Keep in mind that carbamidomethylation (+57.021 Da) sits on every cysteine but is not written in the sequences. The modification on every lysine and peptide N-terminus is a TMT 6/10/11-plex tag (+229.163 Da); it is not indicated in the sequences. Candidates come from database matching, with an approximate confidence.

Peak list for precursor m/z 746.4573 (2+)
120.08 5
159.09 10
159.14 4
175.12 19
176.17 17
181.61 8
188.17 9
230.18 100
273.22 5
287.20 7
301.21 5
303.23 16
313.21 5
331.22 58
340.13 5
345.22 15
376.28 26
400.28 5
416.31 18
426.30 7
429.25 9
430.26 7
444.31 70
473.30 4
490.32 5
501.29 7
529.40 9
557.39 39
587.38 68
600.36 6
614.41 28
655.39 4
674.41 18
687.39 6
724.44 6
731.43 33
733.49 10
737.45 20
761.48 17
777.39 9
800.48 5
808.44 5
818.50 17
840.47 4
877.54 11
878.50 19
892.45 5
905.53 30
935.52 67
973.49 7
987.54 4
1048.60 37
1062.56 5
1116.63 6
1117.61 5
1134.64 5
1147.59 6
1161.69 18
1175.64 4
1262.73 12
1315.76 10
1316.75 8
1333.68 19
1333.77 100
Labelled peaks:
ion	m/z
y1 +K	376.28
y2 +N	490.32
y3 +P	587.38
y4 +S	674.41
y5 +G	731.43
y6 +F	878.50
y7 +G	935.52
y8 +I	1048.60
y9 +I	1161.69
b1 +T	331.22
b2 +I	444.31
b3 +I	557.39
b4 +G	614.41
b5 +F	761.48
b6 +G	818.50
b7 +S	905.53
b9 +PN	1116.63
y2-NH3	473.30
b2-H2O	426.30
a1	303.23
a2	416.31
a3	529.40
a5	733.49
a7	877.54
prec-H2O^2	737.45
Imm-F	120.08
Call: TIIGFGSPNK (prob. 0.99)
PTMs: only the fixed ones; Precursor error: +9.2 ppm; Matched intensity: 58%; Protein's organism: Escherichia coli; Residues the ladder does not order: none

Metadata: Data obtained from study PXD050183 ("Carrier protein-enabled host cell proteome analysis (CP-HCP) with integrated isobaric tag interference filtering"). Source species: Escherichia coli. Conditions of this sample: strain: DH5-alpha; material: cell lysate digest; medium: LB broth. Protein cleavage by trypsin. MS2 spectra: HCD, acquired on Orbitrap Fusion.